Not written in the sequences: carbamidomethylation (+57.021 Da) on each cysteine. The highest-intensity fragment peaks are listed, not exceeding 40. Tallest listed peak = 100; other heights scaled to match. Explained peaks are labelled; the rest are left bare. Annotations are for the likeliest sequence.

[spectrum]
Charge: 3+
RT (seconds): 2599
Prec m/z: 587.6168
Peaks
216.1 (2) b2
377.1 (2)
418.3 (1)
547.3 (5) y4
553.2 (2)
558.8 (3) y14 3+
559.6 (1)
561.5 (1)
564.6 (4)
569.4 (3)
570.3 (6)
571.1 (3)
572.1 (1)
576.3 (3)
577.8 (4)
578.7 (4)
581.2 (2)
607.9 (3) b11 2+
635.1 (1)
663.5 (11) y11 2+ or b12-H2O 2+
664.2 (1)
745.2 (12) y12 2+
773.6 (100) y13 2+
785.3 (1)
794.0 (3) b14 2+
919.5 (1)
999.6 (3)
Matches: {"SKGYGFVRFGDENER": "confident"}
Molecular formula: C77H113N23O25
Calculated mass: 1759.8278 Da
Precursor error: +0.4 ppm
Explained intensity: 76%
Residues the ladder does not order: Y4-D11, E12-E14

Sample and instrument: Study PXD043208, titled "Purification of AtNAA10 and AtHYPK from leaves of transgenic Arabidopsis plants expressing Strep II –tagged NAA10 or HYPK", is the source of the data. This sample is of Arabidopsis thaliana origin. Experimental condition: material: leaf; time: 6 weeks after germination; medium: soil, short-day; extract: Strep-Tactin XT affinity pull-down eluate. Digest: trypsin. Instrument: Q Exactive HF (fragmentation by CID). Fragment tolerance: 0.5 m/z.